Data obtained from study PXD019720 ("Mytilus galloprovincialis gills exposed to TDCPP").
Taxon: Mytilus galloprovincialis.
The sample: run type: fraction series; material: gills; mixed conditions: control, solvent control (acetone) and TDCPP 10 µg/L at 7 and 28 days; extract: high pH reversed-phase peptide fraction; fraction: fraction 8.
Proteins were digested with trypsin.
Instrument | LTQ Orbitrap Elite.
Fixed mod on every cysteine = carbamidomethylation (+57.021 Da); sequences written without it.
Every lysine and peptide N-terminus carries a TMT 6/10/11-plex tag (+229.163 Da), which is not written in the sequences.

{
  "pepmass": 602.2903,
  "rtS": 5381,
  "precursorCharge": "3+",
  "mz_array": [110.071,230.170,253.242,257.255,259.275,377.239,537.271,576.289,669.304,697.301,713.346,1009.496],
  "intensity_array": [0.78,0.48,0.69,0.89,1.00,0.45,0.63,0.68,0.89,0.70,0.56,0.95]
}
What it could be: {"FCCVPAQHWSQR": "99%"}
Modifications: only the fixed ones
Formula: C76[13C]4H118N23[15N]O20S2
Error: -0.5 ppm
Intensity explained: 70%
Bonds covered: 6 of 11
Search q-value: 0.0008
Taxon: Mytilus galloprovincialis
Precursor neutral mass: 1803.849 Da
Assigned peaks:
1009.496  y8
669.304  a3
110.071  H immonium
697.301  b3
576.289  y4
537.271  b2
713.346  y5
230.170  whole tag
377.239  b1